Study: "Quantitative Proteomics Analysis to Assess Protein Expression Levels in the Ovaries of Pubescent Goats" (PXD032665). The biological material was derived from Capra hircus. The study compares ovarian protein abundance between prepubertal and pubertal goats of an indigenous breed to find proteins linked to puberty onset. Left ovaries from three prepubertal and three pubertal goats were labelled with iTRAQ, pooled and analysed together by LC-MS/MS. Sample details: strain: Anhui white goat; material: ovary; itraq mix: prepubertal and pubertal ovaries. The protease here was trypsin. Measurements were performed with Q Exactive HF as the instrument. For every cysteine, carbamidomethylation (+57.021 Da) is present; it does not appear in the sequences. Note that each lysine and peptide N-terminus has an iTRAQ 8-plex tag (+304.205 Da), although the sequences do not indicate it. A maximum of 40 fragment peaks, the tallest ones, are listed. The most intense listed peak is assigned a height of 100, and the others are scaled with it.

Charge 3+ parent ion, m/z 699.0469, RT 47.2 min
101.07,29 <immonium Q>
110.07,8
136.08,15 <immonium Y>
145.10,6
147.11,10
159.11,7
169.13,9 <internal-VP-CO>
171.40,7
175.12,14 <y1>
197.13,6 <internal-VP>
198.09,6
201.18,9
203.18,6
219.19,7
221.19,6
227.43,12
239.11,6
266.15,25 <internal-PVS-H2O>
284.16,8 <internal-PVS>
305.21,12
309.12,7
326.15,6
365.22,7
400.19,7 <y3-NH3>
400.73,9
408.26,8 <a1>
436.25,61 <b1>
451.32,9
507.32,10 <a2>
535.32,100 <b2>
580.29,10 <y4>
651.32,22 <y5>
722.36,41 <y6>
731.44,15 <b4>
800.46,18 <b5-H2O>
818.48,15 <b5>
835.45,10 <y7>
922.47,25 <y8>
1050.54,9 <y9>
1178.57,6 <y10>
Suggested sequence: MVPVSVQQSLAAYNQR - very high, 99%
Mods: only the fixed ones | Elemental formula: C84[13C]7H151N26[15N]O27S | Theoretical neutral mass: 2094.1199 Da | Bond coverage: 12 of 15 | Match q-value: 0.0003 | Measured neutral mass: 2094.119 Da | Order not shown by the fragments: P3-V4, Y13-Q15